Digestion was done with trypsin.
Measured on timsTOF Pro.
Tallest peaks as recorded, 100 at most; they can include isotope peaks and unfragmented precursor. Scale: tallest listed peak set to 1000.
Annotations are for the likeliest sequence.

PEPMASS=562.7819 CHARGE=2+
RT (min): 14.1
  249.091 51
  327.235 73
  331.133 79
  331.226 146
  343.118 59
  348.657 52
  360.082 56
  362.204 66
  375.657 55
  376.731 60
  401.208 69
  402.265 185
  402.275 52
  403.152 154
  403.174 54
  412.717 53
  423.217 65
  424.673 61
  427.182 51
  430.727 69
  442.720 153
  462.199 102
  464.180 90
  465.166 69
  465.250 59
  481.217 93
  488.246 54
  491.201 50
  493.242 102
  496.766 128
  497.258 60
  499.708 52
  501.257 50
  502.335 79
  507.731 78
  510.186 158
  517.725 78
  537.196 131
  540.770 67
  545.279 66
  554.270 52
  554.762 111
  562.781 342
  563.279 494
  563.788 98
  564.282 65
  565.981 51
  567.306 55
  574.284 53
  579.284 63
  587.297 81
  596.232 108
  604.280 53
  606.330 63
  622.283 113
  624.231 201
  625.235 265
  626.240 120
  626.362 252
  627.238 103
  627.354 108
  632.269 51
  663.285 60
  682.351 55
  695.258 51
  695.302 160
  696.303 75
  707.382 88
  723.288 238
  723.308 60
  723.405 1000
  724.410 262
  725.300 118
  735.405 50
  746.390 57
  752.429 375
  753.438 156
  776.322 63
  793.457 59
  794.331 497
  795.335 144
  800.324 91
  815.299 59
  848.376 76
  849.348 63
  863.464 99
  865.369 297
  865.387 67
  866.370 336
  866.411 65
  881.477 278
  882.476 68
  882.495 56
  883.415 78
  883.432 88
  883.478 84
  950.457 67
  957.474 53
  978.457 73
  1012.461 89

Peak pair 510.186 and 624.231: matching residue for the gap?
With a residue mass of 114.043, asparagine (N) matches the gap of 114.045.

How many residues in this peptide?
A total of 10 residues.

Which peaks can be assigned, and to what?
331.226 is y3, 402.275 is y4, 752.429 is y7, 376.731 is y7 2+, 881.477 is y8, 510.186 is b4, 624.231 is b5, 723.308 is b6, 794.331 is b7, 865.387 is b8, 978.457 is b9, 735.405 is y7-NH3, 863.464 is y8-H2O, 496.766 is y9-NH3 2+, 776.322 is b7-H2O, 424.673 is b8-NH3 2+, 481.217 is b9-NH3 2+, 695.302 is a6, 950.457 is a9, 554.270 is prec-NH3 2+, 562.781 is prec 2+, 696.303 is a6 13C, 753.438 is y7 13C, 795.335 is b7 13C, 882.476 is y8 13C

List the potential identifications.
DQEHNVAALK (confidence 99%)

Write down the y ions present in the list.
y3, y4, y7 and y8.

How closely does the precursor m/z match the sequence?
Error -11.5 ppm vs. calculated m/z 562.7884.

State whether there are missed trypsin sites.
No.